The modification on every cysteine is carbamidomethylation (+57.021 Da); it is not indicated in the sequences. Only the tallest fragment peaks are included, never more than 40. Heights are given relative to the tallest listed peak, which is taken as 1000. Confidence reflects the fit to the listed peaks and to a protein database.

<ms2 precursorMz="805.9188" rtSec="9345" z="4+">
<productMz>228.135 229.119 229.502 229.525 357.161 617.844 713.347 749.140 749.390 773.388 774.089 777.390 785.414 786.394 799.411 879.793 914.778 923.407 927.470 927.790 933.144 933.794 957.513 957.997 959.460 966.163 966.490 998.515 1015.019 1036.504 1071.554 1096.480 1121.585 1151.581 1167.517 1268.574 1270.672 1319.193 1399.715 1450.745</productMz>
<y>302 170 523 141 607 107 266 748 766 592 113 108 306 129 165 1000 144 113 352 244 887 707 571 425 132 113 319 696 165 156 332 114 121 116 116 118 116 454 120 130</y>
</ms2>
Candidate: INPVCPADLVIDHSIQVDFNRRADSLQK, 90%
Mods: only the fixed ones
Chemical formula: C139H226N42O44S
Monoisotopic mass: 3219.6459 Da
Mass error: +0.1 ppm
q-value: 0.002
Measured neutral mass: 3219.646 Da
Fragment assignments: 228.14 [b2], 229.12 [internal-DL], 357.16 [internal-PVC], 617.84 [y10²⁺], 749.14 [y26⁴⁺], 749.39 [y26⁴⁺ iso1], 785.41 [y20³⁺], 879.79 [y23³⁺], 927.47 [b17-H2O²⁺], 933.14 [y24³⁺], 957.51 [y16²⁺], 966.16 [y25³⁺], 966.49 [y25³⁺ iso1], 998.52 [y26³⁺], 1015.02 [y17²⁺], 1071.55 [y18²⁺], 1270.67 [y22²⁺], 1319.19 [y23²⁺]

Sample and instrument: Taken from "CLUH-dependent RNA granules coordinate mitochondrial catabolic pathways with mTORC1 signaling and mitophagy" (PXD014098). Taxon: Mus musculus. Sample conditions: material: primary hepatocytes; genotype: liver-specific Cluh knockout. Proteins were proteolysed with trypsin. These are HCD spectra acquired on Q Exactive.